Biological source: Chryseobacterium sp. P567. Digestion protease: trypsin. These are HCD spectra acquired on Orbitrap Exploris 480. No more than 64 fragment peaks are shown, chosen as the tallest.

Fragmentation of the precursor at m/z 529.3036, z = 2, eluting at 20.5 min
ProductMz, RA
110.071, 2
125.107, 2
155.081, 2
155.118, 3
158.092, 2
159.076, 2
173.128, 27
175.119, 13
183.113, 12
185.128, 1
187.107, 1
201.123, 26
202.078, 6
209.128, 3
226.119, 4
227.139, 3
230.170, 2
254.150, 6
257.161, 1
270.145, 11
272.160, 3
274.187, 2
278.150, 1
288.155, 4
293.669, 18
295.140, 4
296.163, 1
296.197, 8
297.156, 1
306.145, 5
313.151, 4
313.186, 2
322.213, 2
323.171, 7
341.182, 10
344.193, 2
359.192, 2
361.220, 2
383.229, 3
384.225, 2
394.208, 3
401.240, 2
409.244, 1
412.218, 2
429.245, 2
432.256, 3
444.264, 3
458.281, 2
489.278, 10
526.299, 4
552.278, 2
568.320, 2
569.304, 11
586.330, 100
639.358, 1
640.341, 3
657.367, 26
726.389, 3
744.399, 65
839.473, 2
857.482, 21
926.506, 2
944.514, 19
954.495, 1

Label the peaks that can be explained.
  175.119 y_1
  274.187 y_2
  361.220 y_3
  432.256 y_4
  489.278 y_5
  586.330 y_6
  293.669 y_6++
  657.367 y_7
  744.399 y_8
  857.482 y_9
  429.245 y_9++
  944.514 y_10
  201.123 b_2
  401.240 b_4
  158.092 y_1-NH3
  257.161 y_2-NH3
  344.193 y_3-NH3
  568.320 y_6-H2O
  569.304 y_6-NH3
  639.358 y_7-H2O
  640.341 y_7-NH3
  726.389 y_8-H2O
  839.473 y_9-H2O
  926.506 y_10-H2O
  183.113 b_2-H2O
  296.197 b_3-H2O
  383.229 b_4-H2O
  173.128 a_2
  155.081 internal PG
  159.076 internal SA
  187.107 internal SV
  226.119 internal APG
  254.150 internal LSA-H2O
  270.145 internal SLS-H2O
  272.160 internal LSA
  288.155 internal SLS
  297.156 internal APGA
  313.151 internal SAPG
  359.192 internal SLSA
  412.218 internal PGASV

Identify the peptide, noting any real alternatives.
LSLSAPGASVR (0.99)